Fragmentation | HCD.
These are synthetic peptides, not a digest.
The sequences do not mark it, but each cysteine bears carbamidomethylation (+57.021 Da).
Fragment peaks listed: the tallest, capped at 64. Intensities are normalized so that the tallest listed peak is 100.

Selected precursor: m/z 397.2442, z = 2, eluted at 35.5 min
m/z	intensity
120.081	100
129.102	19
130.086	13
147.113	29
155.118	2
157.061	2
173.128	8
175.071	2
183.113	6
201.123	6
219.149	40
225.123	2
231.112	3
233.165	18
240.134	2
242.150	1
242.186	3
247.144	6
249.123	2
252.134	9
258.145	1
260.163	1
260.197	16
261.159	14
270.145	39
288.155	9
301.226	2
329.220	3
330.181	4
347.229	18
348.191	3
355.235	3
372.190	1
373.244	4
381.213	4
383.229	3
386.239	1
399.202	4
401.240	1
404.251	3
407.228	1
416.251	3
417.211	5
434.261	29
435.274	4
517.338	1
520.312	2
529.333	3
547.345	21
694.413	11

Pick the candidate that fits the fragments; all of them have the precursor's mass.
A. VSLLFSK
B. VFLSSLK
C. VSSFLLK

The answer is B.

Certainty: 99%
Identified fragments:
ion	m/z
y1 +K	147.113
y2 +L	260.197
y3 +S	347.229
y4 +S	434.261
y5 +L	547.345
y6 +F	694.413
b2 +VF	247.144
y1-H2O	129.102
y1-NH3	130.086
y2-H2O	242.186
y3-H2O	329.220
y4-H2O	416.251
y5-H2O	529.333
a2	219.149
internal SS-H2O	157.061
internal LS-CO	173.128
internal SS	175.071
internal LS-H2O	183.113
internal LS	201.123
internal FL-CO	233.165
internal FL	261.159
internal LSS-H2O	270.145
internal LSS	288.155
internal FLS-H2O	330.181
internal FLS	348.191
internal LSSL	401.240
imm F	120.081